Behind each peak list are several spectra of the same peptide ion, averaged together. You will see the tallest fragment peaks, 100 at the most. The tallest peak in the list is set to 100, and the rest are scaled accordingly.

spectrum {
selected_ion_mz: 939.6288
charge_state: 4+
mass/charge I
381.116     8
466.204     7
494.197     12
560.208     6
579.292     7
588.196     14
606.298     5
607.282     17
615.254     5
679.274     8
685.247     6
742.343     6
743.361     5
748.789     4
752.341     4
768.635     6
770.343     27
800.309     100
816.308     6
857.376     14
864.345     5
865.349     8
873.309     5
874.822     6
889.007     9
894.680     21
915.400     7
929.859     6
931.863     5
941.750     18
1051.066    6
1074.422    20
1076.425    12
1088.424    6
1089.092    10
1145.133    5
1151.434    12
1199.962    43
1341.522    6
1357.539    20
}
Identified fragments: 873.309 (y14^2); 929.859 (y15^2 +L); 1151.434 (y19^2); 1199.962 (y20^2 +P); 800.309 (y20^3); 1341.522 (y23^2 +PGE); 894.680 (y23^3); 381.116 (b3 +YC[+57.0215]G); 494.197 (b4 +I); 607.282 (b5 +L); 770.343 (b6 +Y); 857.376 (b7 +S); 1074.422 (b9 +GC[+57.0215]); 1357.539 (b12 +PGE); 1051.066 (b27^3); 752.341 (b6-H2O); 466.204 (a4); 579.292 (a5); 742.343 (a6)
Putative peptide: YC[+57.0215]GILYSGC[+57.0215]PGEPPC[+57.0215]DALDAC[+57.0215]C[+57.0215]MHHDNC[+57.0215]VQAK
Certainty: 90%
PTMs: carbamidomethylation on C2, carbamidomethylation on C9, carbamidomethylation on C15, carbamidomethylation on C21, carbamidomethylation on C22 and carbamidomethylation on C28
Calculated monoisotopic mass: 3754.4860 Da
Matched intensity: 68%
Residues whose order the peaks leave open: Y1-G3, G8-C9, P10-E12, P14-A17, D19-N27, C28-K32

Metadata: The sample was obtained from Zea mays. The peptide ions were fragmented by CID.